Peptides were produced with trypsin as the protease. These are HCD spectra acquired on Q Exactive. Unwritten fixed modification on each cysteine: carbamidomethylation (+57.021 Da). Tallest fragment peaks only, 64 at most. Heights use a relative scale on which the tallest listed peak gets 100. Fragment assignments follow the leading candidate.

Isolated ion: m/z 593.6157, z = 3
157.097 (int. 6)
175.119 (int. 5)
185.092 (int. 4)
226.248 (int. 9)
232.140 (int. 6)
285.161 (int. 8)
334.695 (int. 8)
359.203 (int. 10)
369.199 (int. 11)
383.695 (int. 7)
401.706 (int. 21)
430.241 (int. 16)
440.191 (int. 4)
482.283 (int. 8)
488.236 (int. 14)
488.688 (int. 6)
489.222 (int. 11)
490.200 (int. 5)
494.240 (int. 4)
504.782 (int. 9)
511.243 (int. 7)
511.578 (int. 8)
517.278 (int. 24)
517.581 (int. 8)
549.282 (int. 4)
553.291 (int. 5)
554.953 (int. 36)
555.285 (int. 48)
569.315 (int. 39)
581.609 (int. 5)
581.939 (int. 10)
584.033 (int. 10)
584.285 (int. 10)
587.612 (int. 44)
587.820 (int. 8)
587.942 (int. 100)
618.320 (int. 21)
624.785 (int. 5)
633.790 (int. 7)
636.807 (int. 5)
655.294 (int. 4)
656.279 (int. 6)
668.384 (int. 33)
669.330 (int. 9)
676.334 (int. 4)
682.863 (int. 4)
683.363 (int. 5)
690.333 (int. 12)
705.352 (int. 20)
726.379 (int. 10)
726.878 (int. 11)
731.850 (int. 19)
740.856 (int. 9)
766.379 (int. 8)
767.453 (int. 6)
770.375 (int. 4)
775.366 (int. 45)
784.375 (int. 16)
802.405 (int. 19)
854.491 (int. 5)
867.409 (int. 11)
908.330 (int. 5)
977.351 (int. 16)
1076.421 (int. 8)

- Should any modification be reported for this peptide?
  Yes, the following: phosphorylation on S7.

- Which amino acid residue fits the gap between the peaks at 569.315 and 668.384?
  gap=99.069; residue=valine (V); residue mass=99.068

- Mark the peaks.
  175.119 (y1 +R) | 232.140 (y2 +G) | 369.199 (y3 +H) | 482.283 (y4 +L) | 569.315 (y5 +S) | 285.161 (y5++) | 668.384 (y6 +V) | 334.695 (y6++) | 767.453 (y7 +V) | 854.491 (y8 +S) | 504.782 (y10++ +PG) | 636.807 (y12++ +PS[Phospho]) | 587.820 (y12-H3PO4++) | 489.222 (b5-H2O) | 490.200 (b5-NH3) | 908.330 (b9-NH3) | 587.612 (p-H2O+++) | 587.942 (p-NH3+++)

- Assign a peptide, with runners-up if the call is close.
  QPGSHPS[Phospho]PGSVVSLHGR (98%)